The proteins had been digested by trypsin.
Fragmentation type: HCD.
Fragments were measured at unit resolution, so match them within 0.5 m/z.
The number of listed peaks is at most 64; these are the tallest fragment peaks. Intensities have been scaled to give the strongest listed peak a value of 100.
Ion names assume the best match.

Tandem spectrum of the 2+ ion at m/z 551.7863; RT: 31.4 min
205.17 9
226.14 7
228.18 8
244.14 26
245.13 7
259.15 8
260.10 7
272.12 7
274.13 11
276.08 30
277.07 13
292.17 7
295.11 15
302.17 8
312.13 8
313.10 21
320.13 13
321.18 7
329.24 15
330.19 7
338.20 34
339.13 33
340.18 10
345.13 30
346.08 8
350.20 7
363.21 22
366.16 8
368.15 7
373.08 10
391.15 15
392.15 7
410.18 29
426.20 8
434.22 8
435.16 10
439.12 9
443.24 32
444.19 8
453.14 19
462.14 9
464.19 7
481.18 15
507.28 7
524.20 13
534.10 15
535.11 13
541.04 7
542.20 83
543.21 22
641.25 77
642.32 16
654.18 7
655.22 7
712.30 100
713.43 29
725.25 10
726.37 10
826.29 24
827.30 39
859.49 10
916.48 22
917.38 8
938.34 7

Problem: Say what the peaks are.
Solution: 226.14 (b3-H2O), 244.14 (b3), 272.12 (y2), 312.13 (y3-NH3), 329.24 (y3), 363.21 (a4), 373.08 (b4-H2O), 391.15 (b4), 426.20 (y4-NH3), 434.22 (a5), 443.24 (y4), 462.14 (b5), 542.20 (y5), 641.25 (y6), 712.30 (y7), 713.43 (y7 13C), 859.49 (y8), 916.48 (y9), 917.38 (y9 13C)

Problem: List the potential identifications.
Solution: ADGFAVVNGPR
ID confidence: confident